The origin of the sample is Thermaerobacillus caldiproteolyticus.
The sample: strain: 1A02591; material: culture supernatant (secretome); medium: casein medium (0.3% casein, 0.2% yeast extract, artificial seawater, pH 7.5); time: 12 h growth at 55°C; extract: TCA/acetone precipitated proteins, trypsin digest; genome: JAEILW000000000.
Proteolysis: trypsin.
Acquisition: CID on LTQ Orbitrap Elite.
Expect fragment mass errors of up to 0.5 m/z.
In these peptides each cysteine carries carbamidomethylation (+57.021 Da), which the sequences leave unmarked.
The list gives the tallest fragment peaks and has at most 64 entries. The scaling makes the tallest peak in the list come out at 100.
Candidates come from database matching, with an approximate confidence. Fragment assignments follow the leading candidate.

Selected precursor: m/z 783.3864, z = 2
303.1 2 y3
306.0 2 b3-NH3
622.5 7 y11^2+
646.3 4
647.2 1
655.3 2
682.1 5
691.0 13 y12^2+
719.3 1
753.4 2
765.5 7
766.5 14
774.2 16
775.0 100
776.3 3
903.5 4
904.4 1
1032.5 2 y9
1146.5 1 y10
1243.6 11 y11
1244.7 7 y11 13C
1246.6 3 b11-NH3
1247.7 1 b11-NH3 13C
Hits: {"QGHPNEKETLEGAR": 0.99}
Modifications: none
Chemical formula: C64H104N22O24
Calculated monoisotopic mass: 1564.7594 Da
Precursor mass error: -0.7 ppm
Bonds covered: 5 of 13
Source protein: 4-hydroxy-tetrahydrodipicolinate reductase (dapB, A0A7V9Z6Y3)
Residues: 183-196
Neutral mass: 1564.758 Da
Stretches of unproven order: Q1-G2, E6-E11, G12-R14